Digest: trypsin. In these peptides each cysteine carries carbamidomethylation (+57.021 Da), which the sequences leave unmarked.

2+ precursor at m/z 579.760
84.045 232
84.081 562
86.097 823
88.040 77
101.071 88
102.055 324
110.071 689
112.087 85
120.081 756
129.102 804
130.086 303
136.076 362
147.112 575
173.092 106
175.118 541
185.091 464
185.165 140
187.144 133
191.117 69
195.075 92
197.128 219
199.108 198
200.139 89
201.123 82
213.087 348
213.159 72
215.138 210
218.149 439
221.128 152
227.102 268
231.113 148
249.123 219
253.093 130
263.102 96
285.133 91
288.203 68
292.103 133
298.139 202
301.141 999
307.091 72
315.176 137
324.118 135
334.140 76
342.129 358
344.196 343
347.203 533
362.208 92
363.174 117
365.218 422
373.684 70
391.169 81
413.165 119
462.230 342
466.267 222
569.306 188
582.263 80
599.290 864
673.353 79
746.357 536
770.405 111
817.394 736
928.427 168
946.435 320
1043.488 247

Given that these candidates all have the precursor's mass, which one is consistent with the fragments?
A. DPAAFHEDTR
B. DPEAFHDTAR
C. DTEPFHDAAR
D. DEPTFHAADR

Chosen: B (DPEAFHDTAR).

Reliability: 99%
Identified fragments: [(175.118, "y1+"), (347.203, "y3+"), (462.230, "y4+"), (599.290, "y5+"), (746.357, "y6+"), (373.684, "y6++"), (817.394, "y7+"), (946.435, "y8+"), (1043.488, "y9+"), (213.087, "b2+"), (342.129, "b3+"), (413.165, "b4+"), (582.263, "y5-NH3+"), (928.427, "y8-H2O+"), (195.075, "b2-H2O+"), (324.118, "b3-H2O+"), (88.040, "a1+"), (185.091, "a2+"), (173.092, "int(TA)"), (199.108, "int(PE-CO)"), (227.102, "int(PE)"), (253.093, "int(HD)"), (285.133, "int(FH)"), (298.139, "int(PEA)"), (84.045, "imm(E-H2O)"), (102.055, "imm(E)"), (110.071, "imm(H)"), (112.087, "imm(R-NH3)"), (120.081, "imm(F)")]